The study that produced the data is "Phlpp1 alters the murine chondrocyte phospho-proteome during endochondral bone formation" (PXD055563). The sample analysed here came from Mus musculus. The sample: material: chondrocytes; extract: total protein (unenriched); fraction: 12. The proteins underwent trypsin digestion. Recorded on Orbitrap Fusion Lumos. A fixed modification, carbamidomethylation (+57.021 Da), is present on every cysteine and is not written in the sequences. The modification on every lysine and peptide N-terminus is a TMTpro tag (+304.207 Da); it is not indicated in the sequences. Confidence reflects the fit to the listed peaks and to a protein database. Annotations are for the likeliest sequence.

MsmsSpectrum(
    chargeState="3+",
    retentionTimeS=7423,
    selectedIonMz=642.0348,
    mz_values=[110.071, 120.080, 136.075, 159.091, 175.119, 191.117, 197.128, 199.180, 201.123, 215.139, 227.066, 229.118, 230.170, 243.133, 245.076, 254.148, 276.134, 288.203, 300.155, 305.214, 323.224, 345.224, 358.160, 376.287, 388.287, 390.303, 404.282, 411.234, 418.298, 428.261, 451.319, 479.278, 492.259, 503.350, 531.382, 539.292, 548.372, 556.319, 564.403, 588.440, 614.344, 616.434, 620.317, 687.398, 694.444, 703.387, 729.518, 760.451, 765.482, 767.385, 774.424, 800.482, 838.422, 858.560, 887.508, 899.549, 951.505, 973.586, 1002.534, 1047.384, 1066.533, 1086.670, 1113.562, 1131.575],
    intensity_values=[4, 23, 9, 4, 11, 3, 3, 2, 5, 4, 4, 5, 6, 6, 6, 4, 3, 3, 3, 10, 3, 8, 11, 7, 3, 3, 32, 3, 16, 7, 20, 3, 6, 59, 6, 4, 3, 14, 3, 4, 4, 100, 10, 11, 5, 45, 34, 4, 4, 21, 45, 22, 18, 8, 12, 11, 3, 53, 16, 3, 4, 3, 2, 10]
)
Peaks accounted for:
m/z 175.119: y1 +R
m/z 288.203: y2 +L
m/z 345.224: y3 +G
m/z 492.259: y4 +M(+15.99)
m/z 620.317: y5 +Q
m/z 767.385: y6 +F
m/z 838.422: y7 +A
m/z 951.505: y8 +L
m/z 1066.533: y9 +D
m/z 404.282: b1 +V
m/z 503.350: b2 +V
m/z 616.434: b3 +L
m/z 729.518: b4 +L
m/z 858.560: b5 +E
m/z 973.586: b6 +D
m/z 1086.670: b7 +L
m/z 428.261: y4-CH4SO
m/z 556.319: y5-CH4SO
m/z 703.387: y6-CH4SO
m/z 774.424: y7-CH4SO
m/z 887.508: y8-CH4SO
m/z 1002.534: y9-CH4SO
m/z 1131.575: y10-CH4SO
m/z 376.287: a1
m/z 588.440: a3
m/z 201.123: int(DL-CO)
m/z 215.139: int(LE-CO)
m/z 227.066: int(ED-H2O)
m/z 229.118: int(DL)
m/z 243.133: int(LE)
m/z 245.076: int(ED)
m/z 276.134: int(FQ)
m/z 300.155: int(DLA)
m/z 358.160: int(LED)
m/z 120.080: immonium F
m/z 305.214: tag ion
Proposed sequence: VVLLEDLAFQM(+15.99)GLR [almost certain, 99%]
Chemical formula: C81[13C]7H147N19[15N]2O24S
Calculated monoisotopic mass: 1923.0824 Da
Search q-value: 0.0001
Source protein: DDRGK domain-containing protein 1 (Ddrgk1, Q80WW9)
Organism: Mus musculus